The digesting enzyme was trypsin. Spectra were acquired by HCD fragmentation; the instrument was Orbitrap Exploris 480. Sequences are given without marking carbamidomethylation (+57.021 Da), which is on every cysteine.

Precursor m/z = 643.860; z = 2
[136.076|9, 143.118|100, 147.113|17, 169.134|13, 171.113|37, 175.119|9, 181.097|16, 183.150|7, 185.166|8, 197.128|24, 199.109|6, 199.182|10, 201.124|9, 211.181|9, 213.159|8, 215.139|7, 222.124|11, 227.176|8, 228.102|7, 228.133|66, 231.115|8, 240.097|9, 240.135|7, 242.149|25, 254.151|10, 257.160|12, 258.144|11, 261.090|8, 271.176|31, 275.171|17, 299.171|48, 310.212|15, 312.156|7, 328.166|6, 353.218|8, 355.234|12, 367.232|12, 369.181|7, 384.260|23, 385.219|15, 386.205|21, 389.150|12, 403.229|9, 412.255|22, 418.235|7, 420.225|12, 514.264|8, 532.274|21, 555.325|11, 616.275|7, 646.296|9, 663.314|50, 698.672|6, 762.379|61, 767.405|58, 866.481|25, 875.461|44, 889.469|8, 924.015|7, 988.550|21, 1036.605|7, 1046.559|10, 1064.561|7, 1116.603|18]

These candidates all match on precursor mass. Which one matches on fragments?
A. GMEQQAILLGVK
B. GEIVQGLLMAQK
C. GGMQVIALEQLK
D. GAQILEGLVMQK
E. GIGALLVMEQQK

E, sequence GIGALLVMEQQK. Matched b and y ion counts: 1 for A, 2 for B, 1 for C, 2 for D and 13 for E.

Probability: 0.99
Interpreted peaks: 143.118: a2; 228.133: b3; 762.379: y6; 663.314: y5; 299.171: b4; 875.461: y7; 171.113: b2; 271.176: a4; 242.149: internal-IGA; 866.481: b9-H2O; 384.260: a5; 412.255: b5; 386.205: y3-NH3; 988.550: y8; 532.274: y4; 1116.603: y10; 275.171: y2; 147.113: y1; 385.219: y3-H2O; 389.150: internal-MEQ; 355.234: internal-IGAL; 257.160: y2-H2O; 258.144: y2-NH3; 199.182: internal-LL-CO; 403.229: y3; 514.264: y4-H2O; 261.090: internal-ME; 213.159: internal-LV; 231.115: internal-VM; 227.176: internal-LL; 185.166: internal-LV-CO